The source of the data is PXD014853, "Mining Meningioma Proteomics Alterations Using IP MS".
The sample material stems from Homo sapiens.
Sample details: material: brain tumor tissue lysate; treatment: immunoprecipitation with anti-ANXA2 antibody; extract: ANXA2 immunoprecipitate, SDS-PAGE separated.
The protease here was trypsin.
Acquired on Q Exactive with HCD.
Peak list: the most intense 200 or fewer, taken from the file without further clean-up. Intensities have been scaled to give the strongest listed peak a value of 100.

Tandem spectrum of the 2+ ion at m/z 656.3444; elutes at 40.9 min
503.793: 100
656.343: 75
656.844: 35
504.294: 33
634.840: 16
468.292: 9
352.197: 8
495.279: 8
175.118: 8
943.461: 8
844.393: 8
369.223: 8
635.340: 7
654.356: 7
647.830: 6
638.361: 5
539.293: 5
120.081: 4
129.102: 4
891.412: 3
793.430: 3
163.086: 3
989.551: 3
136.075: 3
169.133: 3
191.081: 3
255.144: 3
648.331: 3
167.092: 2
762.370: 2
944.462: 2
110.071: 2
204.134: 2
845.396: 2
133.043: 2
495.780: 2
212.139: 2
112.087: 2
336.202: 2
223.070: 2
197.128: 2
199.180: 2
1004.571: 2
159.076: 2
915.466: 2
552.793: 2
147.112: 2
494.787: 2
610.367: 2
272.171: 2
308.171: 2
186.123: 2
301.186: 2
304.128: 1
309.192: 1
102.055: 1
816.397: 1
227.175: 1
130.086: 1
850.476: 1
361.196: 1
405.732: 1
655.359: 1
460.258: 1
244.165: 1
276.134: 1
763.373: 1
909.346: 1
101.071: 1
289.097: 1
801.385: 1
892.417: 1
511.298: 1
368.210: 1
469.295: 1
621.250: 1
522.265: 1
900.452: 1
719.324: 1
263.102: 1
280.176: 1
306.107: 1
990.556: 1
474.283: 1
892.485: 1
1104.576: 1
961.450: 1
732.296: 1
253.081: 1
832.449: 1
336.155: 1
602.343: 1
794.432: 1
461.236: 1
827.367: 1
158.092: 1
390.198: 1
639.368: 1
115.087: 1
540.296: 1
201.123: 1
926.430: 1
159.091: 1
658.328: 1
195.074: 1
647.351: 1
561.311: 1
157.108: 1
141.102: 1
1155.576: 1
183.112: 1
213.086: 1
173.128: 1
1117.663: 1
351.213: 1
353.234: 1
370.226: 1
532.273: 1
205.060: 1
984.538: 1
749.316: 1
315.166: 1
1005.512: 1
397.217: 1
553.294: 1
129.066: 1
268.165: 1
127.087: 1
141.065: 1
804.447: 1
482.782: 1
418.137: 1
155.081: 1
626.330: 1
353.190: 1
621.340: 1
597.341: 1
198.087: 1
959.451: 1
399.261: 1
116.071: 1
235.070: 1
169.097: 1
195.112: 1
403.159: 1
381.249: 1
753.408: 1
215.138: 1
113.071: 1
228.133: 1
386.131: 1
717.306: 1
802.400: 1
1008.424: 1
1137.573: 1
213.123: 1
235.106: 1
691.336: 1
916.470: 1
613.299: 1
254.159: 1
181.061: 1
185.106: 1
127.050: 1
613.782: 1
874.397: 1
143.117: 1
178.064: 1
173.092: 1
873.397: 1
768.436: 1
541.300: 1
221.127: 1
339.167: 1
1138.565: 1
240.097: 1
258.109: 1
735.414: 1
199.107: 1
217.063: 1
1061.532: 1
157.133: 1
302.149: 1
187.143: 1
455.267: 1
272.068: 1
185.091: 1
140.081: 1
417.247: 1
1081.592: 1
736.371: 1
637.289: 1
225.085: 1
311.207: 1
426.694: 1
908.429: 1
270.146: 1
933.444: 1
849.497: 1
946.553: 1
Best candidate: [Carbamyl]-FDPVRGEVPPR (good)
Modifications: carbamylation on the N-terminus
Formula: C58H90N18O17
Intensity explained: 73%
Protein match: Hemopexin (HPX, P02790)
Residues: 209-219
Species: Homo sapiens
Neutral mass: 1310.674 Da
Order taken from the database: G6-E7
Matched peaks:
* 175.118 = y(1)+
* 272.171 = y(2)+
* 369.223 = y(3)+
* 468.292 = y(4)+
* 654.356 = y(6)+
* 405.732 = y(7)++
* 455.267 = y(8)++
* 503.793 = y(9)++
* 561.311 = y(10)++
* 191.081 = b(1)+
* 306.107 = b(2)+
* 403.159 = b(3)+
* 658.328 = b(5)+
* 844.393 = b(7)+
* 943.461 = b(8)+
* 1137.573 = b(10)+
* 157.108 = y(1)-H2O+
* 158.092 = y(1)-NH3+
* 254.159 = y(2)-H2O+
* 255.144 = y(2)-NH3+
* 351.213 = y(3)-H2O+
* 352.197 = y(3)-NH3+
* 793.430 = y(7)-NH3+
* 397.217 = y(7)-NH3++
* 989.551 = y(9)-NH3+
* 494.787 = y(9)-H2O++
* 495.279 = y(9)-NH3++
* 1104.576 = y(10)-NH3+
* 552.793 = y(10)-NH3++
* 827.367 = b(7)-NH3+
* 926.430 = b(8)-NH3+
* 163.086 = a(1)+
* 816.397 = a(7)+
* 915.466 = a(8)+
* 647.830 = precursor-NH3++
* 656.343 = precursor++
* 169.133 = PV-CO internal
* 185.091 = DP-CO internal
* 195.112 = PP internal
* 197.128 = PV internal
* 213.086 = DP internal
* 539.293 = PVRGE internal
* 638.361 = PVRGEV internal
* 102.055 = immonium E
* 112.087 = immonium R-NH3
* 120.081 = immonium F
* 370.226 = y(3)+ isotope
* 469.295 = y(4)+ isotope
* 495.780 = y(9)-NH3++ isotope
* 504.294 = y(9)++ isotope
* 540.296 = PVRGE internal isotope
* 541.300 = PVRGE internal 2nd isotope
* 553.294 = y(10)-NH3++ isotope
* 639.368 = PVRGEV internal isotope
* 648.331 = precursor-NH3++ isotope
* 655.359 = y(6)+ isotope
* 656.844 = precursor++ isotope
* 794.432 = y(7)-NH3+ isotope
* 845.396 = b(7)+ isotope
* 916.470 = a(8)+ isotope
* 944.462 = b(8)+ isotope
* 990.556 = y(9)-NH3+ isotope